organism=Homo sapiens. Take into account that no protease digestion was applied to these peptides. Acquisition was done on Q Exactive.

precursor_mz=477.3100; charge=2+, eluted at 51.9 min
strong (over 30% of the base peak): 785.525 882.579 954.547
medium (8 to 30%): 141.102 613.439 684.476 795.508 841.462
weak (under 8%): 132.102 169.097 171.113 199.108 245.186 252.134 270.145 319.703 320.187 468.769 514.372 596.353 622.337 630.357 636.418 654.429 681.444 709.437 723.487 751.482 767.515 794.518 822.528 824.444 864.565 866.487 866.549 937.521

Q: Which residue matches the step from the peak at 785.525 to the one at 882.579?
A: With a residue mass of 97.053, proline (P) matches the gap of 97.054.

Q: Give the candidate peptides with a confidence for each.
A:
#1 APTAVRLLL: 99%

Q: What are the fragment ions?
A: y1 at 132.10, a2 at 141.10, b2 at 169.10, int(AV) at 171.11, int(PT) at 199.11, y2 at 245.19, b3-H2O at 252.13, b3 at 270.15, y4 at 514.37, b6 at 596.35, y5 at 613.44, a7 at 681.44, y6 at 684.48, b7 at 709.44, y7-H2O at 767.52, y7 at 785.53, y8-H2O at 864.57, y8 at 882.58